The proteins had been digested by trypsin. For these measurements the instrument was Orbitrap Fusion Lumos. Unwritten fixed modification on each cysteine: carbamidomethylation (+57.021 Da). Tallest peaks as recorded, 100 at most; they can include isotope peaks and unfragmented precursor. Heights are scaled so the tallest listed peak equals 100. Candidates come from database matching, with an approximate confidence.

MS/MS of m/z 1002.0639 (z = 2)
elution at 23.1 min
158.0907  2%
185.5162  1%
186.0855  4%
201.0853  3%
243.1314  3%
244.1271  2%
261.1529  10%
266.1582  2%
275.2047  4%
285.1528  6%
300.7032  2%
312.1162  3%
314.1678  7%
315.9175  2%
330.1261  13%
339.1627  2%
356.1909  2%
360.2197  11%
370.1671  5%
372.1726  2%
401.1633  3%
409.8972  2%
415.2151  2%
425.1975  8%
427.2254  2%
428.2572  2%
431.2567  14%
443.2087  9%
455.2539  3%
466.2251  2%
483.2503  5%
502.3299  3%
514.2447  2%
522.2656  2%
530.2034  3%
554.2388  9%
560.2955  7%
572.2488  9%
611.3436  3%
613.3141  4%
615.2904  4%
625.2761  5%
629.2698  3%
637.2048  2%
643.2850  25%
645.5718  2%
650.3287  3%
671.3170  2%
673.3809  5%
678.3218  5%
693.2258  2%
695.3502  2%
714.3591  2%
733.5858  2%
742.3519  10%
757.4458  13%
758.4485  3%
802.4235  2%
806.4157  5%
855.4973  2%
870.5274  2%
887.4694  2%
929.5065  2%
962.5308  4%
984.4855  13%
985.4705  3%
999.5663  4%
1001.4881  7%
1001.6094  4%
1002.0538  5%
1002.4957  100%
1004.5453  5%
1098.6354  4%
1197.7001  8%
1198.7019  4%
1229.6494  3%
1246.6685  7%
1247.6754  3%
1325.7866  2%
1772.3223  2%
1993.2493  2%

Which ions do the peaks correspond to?
y2	275.2047
y4	502.3299
y7	757.4458
y8	870.5274
y9	999.5663
y10	1098.6354
y11	1197.7001
y12	1325.7866
b2	186.0855
b3	285.1528
b4	356.1909
b5	427.2254
b7	678.3218
b8	806.4157
b10	1004.5453
b12	1246.6685
b4-NH3	339.1627
b9-H2O	887.4694
b12-NH3	1229.6494
a2	158.0907
a7	650.3287
precursor^2	1002.0538
int. PASN	370.1671
int. PASNL	483.2503
int. PASNLK	611.3436
y7 M+1	758.4485
y11 M+1	1198.7019
b12 M+1	1247.6754

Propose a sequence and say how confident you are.
NAVAANHKVVEIPASNLKK
Probability correct: 0.99
Next best: -

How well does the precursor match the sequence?
The calculated value is m/z 1002.0735, and the resulting error is -9.5 ppm.

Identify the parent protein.
Small ribosomal subunit protein uS8 (rpsH, A5FN07), residues 15 to 33.

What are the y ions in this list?
y2, y4, y7, y8, y9, y10, y11 and y12.